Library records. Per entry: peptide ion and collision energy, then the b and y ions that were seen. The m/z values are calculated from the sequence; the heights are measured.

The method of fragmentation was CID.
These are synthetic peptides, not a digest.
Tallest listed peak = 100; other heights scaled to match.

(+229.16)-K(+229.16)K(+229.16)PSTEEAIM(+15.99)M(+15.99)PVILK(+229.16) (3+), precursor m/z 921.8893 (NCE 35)
376.276(16.7) y1
489.360(33.3) y2
602.444(16.7) y3
679.934(33.3) b6++
744.455(33.3) b7++
779.974(50.0) b8++
798.565(100.0) y5
836.516(100.0) b9++
910.034(33.3) b10++
983.551(83.3) b11++
1081.612(16.7) b13++
1138.154(33.3) b14++
1194.696(33.3) b15++

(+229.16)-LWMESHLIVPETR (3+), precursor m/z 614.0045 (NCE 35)
251.635(2.0) y4++
276.167(33.0) y2
301.169(1.0) y5++
343.254(2.0) b1
414.253(1.0) y7++
482.782(7.0) y8++
502.262(42.0) y4
507.257(77.0) b6++
526.298(21.0) y9++
529.334(5.0) b2
563.799(69.0) b7++
601.330(28.0) y5
620.341(29.0) b8++
656.340(6.0) y11++
660.374(5.0) b3
669.876(35.0) b9++
714.414(100.0) y6
718.402(2.0) b10++
749.380(2.0) y12++
782.923(38.0) b11++
789.417(35.0) b4
827.499(44.0) y7
833.447(3.0) b12++
876.449(34.0) b5
964.557(1.0) y8
1013.508(7.0) b6
1126.592(1.0) b7
1239.676(2.0) b8
1338.744(1.0) b9

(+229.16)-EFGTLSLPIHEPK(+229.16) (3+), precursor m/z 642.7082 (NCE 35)
359.213(2.0) b1
370.219(20.0) y4++
376.276(13.0) y1
426.761(2.0) y5++
473.328(100.0) y2
475.287(28.0) y6++
506.281(2.0) b2
531.829(3.0) y7++
563.303(1.0) b3
575.345(2.0) y8++
602.371(20.0) y3
662.877(31.0) b10++
664.350(7.0) b4
682.411(4.0) y10++
727.398(74.0) b11++
739.430(17.0) y4
775.924(9.0) b12++
777.434(9.0) b5
784.456(5.0) y12++
852.514(4.0) y5
864.466(13.0) b6
949.567(12.0) y6
977.551(25.0) b7
1187.687(16.0) b9

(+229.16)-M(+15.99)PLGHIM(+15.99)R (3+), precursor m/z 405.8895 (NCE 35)
286.652(60.0) y4++
315.163(20.0) y5++
322.154(20.0) y2
371.705(20.0) y6++
377.206(100.0) b1
391.215(100.0) b5++
435.238(60.0) y3
629.319(40.0) y5
644.364(20.0) b4

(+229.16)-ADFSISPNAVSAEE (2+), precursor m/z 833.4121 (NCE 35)
277.103(3.0) y2
348.140(2.0) y3
416.234(3.0) b2
435.172(16.0) y4
534.241(5.0) y5
563.303(6.0) b3
605.278(1.0) y6
650.335(6.0) b4
719.321(2.0) y7
763.419(100.0) b5
816.373(22.0) y8
850.451(26.0) b6
903.405(77.0) y9
1016.490(2.0) y10
1061.547(3.0) b8
1103.521(4.0) y11
1132.584(10.0) b9
1231.652(38.0) b10
1318.684(5.0) b11
1389.721(9.0) b12

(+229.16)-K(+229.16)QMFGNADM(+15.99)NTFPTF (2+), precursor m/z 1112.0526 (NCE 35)
364.187(5.0) y3
511.255(4.0) y4
587.428(4.0) b1
618.352(3.0) b7++
675.866(21.0) b8++
715.487(3.0) b2
749.383(8.0) b9++
806.405(10.0) b10++
846.527(6.0) b3
856.929(37.0) b11++
873.381(4.0) y7
930.463(100.0) b12++
978.989(4.0) b13++
988.408(5.0) y8
993.596(6.0) b4
1029.513(31.0) b14++
1050.617(3.0) b5
1059.445(1.0) y9
1164.660(3.0) b6
1230.510(1.0) y11
1235.697(5.0) b7
1350.724(25.0) b8
1497.759(2.0) b9
1611.802(3.0) b10
1712.850(4.0) b11
1859.918(12.0) b12

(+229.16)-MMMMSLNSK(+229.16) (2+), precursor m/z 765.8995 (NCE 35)
361.211(58.8) b1
376.276(42.7) y1
463.308(38.2) y2
492.251(75.0) b2
577.351(76.5) y3
585.798(2.9) y8++
623.292(86.8) b3
690.435(45.6) y4
754.332(42.7) b4
777.467(75.0) y5
841.364(48.5) b5
908.507(100.0) y6
954.448(36.8) b6
1039.548(82.4) y7
1068.491(39.7) b7
1155.523(25.0) b8
1170.588(88.2) y8

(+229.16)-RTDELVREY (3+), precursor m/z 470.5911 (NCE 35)
182.081(2.0) y1
193.639(3.0) b1++
244.163(5.0) b2++
301.677(100.0) b3++
311.124(1.0) y2
366.198(15.0) b4++
404.714(2.0) y6++
422.740(7.0) b5++
550.325(1.0) b7++
566.293(12.0) y4
614.846(1.0) b8++
679.377(11.0) y5
808.420(27.0) y6

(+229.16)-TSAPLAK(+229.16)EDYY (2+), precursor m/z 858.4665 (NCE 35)
331.218(4.0) b1
418.250(6.0) b2
460.171(5.0) y3
489.287(8.0) b3
564.363(3.0) b7++
586.340(1.0) b4
614.327(1.0) y8++
628.884(9.0) b8++
686.398(100.0) b9++
699.424(3.0) b5
767.930(32.0) b10++
770.461(3.0) b6
946.472(3.0) y5
1017.509(2.0) y6
1130.593(1.0) y7
1227.646(6.0) y8
1385.715(1.0) y10

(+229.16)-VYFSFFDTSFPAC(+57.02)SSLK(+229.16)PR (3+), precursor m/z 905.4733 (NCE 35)
272.172(4.0) y2
315.218(2.0) y3++
329.239(11.0) b1
371.760(2.0) y4++
415.276(2.0) y5++
458.793(2.0) y6++
492.302(15.0) b2
538.808(5.0) y7++
574.326(2.0) y8++
622.853(81.0) y9++
629.430(7.0) y3
639.370(19.0) b3
696.387(26.0) y10++
726.402(24.0) b4
739.903(10.0) y11++
742.514(5.0) y4
790.427(100.0) y12++
829.546(9.0) y5
847.940(14.0) y13++
873.471(46.0) b5
916.578(12.0) y6
921.474(6.0) y14++
995.009(9.0) y15++
1020.539(19.0) b6
1038.525(20.0) y16++
1076.608(14.0) y7
1112.059(20.0) y17++
1135.566(54.0) b7
1147.646(13.0) y8
1193.591(40.0) y18++
1222.124(22.0) b17++
1236.614(8.0) b8
1244.698(92.0) y9
1270.650(5.0) b18++
1323.646(12.0) b9
1391.767(7.0) y10
1470.714(7.0) b10
1478.799(5.0) y11
1579.846(3.0) y12
1694.873(2.0) y13
1841.942(1.0) y14